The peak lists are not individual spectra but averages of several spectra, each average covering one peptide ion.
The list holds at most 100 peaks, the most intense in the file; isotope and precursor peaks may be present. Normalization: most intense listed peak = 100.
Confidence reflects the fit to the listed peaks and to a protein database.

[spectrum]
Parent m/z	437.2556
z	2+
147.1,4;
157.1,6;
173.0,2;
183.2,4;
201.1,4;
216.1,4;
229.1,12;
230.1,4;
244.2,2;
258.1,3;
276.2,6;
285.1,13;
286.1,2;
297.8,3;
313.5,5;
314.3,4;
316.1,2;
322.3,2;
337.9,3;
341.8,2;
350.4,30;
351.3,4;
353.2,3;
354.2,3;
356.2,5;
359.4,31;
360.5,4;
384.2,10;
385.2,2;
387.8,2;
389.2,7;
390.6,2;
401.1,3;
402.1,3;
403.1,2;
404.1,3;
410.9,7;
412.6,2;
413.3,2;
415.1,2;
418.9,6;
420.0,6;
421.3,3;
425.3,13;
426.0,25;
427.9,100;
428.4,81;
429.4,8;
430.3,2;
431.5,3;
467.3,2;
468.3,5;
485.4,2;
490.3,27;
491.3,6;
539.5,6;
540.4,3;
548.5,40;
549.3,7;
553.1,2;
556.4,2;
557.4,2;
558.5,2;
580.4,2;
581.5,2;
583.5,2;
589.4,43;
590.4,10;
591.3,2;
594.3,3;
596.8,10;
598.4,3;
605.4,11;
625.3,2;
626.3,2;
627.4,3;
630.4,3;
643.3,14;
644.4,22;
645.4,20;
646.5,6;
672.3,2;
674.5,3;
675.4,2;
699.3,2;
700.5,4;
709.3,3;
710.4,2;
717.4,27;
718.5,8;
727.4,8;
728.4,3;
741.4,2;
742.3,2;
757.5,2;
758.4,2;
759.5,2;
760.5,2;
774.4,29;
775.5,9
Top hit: VGQVTLEK
Chance of being right: 0.99
PTMs: none | Elemental formula: C38H68N10O13 | Monoisotopic mass: 872.4967 Da | Explained intensity: 46% | Order not shown by the fragments: none
What each peak is: [(427.9, "parent-H2O++"), (589.4, "y5+"), (359.4, "y6++"), (350.4, "y6-H2O++"), (774.4, "y7+"), (717.4, "y6+"), (490.3, "y4+"), (285.1, "b3+"), (384.2, "b4+"), (590.4, "y5+ 13C"), (775.5, "y7+ 13C"), (727.4, "b7+"), (718.5, "y6+ 13C"), (389.2, "y3+"), (157.1, "b2+"), (276.2, "y2+"), (491.3, "y4+ 13C"), (147.1, "y1+"), (598.4, "b6+"), (258.1, "y2-H2O+"), (728.4, "b7+ 13C"), (385.2, "b4+ 13C"), (467.3, "b5-H2O+")]

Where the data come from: Taxon: Gallus gallus. Fragmentation by CID. Low-resolution MS/MS; allow 0.5 m/z on fragment masses.